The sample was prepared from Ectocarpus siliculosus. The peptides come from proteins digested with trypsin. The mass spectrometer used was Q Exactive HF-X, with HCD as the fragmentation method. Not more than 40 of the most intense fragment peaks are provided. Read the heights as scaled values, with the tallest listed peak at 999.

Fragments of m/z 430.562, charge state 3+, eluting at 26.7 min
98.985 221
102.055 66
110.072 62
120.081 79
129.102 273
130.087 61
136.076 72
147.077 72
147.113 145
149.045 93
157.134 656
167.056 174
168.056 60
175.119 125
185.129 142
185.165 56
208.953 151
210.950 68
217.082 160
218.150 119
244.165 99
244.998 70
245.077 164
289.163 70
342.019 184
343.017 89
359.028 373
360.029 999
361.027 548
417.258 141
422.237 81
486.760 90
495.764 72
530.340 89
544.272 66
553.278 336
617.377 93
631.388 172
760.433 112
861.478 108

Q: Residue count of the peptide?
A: 11 amino acid residues.

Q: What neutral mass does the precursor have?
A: The value is 1288.664 Da, the product of (m/z − 1.00728) and 3.

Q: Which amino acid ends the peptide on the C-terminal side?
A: Arginine (R)

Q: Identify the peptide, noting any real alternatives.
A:
  ALDETETIKNR 99%

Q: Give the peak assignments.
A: 157.134 a2; 553.278 y9^2; 631.388 y5; 185.129 b2; 417.258 y3; 175.119 y1; 760.433 y6; 861.478 y7; 486.760 y8-18^2; 530.340 y4; 422.237 y7-18^2; 495.764 y8^2; 289.163 y2; 102.055 immonium E; 544.272 y9-18^2

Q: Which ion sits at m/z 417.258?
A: The ion y3 accounts for m/z 417.258: the last 3 residues (KNR), charge 1+.

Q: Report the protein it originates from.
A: Uncharacterized protein (Esi_0083_0067, D7G7I4), residues 62 to 72.

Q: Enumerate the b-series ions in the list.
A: b2.

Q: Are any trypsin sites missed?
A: 1, after K9.